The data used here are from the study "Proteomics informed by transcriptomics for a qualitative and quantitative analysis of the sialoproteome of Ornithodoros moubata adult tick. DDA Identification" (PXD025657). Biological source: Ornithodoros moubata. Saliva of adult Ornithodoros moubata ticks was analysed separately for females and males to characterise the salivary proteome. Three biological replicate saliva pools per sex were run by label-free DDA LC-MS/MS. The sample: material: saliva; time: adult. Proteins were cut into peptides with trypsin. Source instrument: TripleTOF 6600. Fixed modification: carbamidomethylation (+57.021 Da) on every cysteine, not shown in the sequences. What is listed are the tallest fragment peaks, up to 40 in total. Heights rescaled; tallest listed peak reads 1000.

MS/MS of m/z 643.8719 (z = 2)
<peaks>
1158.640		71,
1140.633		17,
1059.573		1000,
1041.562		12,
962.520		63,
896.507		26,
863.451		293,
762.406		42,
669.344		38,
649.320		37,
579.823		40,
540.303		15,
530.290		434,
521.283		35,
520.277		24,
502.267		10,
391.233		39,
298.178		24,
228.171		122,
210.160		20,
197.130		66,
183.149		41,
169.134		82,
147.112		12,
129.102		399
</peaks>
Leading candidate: KVPVTIEEPFK (confidence 99%)
Modified residues: none; Elemental formula: C61H99N13O17; Matched intensity: 99%; Source protein: Vitellogenin-1 (A0A1Z5LIL2); Taxon: Ornithodoros moubata; Residues whose order the peaks leave open: P9-F10
Explained peaks: 129.102 y(1)-H2O, 147.112 y(1), 169.134 internal VP-CO, 197.130 internal VP, 210.160 b(2)-H2O, 228.171 b(2), 298.178 internal PVT, 391.233 y(3), 502.267 y(4)-H2O, 520.277 y(4), 521.283 y(9)-H2O 2+, 530.290 y(9) 2+, 540.303 internal PVTIE, 579.823 y(10) 2+, 649.320 y(5), 669.344 internal PVTIEE, 762.406 y(6), 863.451 y(7), 896.507 b(8), 962.520 y(8), 1041.562 y(9)-H2O, 1059.573 y(9), 1140.633 b(10), 1158.640 y(10)